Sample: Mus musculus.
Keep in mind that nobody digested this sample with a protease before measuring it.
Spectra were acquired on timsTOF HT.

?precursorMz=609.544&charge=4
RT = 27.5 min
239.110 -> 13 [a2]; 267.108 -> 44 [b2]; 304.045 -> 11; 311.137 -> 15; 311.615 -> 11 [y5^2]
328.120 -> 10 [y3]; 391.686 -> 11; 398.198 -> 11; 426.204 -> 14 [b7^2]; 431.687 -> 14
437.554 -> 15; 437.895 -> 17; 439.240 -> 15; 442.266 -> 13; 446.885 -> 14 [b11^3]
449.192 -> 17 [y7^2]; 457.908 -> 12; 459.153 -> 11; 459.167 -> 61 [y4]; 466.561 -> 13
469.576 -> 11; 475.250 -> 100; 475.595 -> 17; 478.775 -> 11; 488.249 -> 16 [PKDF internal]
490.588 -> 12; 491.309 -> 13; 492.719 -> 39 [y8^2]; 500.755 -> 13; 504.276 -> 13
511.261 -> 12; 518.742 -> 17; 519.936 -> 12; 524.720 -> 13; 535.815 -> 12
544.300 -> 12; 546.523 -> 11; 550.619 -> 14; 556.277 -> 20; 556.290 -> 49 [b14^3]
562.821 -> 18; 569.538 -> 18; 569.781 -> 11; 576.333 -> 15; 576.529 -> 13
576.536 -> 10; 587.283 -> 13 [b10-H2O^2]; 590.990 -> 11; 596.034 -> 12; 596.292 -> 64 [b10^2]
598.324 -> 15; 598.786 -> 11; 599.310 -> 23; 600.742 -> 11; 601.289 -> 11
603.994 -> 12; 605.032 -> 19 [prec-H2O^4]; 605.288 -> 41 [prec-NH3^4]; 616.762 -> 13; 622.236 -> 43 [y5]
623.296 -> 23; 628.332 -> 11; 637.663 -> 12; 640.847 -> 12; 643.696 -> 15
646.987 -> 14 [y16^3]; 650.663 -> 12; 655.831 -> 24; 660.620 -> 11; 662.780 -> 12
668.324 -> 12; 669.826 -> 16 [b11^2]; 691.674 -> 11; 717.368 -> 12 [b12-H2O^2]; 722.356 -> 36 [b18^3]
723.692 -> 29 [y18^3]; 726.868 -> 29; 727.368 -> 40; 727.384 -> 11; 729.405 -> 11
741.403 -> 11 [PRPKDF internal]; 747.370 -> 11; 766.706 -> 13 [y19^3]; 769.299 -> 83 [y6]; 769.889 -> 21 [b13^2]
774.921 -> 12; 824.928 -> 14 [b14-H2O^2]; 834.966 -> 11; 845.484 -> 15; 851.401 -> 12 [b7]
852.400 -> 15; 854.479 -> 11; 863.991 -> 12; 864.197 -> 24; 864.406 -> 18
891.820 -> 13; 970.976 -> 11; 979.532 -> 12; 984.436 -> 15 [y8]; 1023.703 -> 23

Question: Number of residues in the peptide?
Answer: The peptide is 20 residues long.

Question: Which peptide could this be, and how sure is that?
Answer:
1) HETETPRPKDFLSKFYMGHD | 99%

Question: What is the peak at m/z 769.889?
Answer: The ion b13^2 gives the peak at m/z 769.889; it corresponds to the first 13 residues (HETETPRPKDFLS), charge 2+.

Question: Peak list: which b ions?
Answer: b2, b7, b10, b11, b13, b14 and b18.

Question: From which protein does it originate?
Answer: NADH dehydrogenase [ubiquinone] 1 alpha subcomplex subunit 6 (Ndufa6, Q9CQZ5), residues 111 to 130.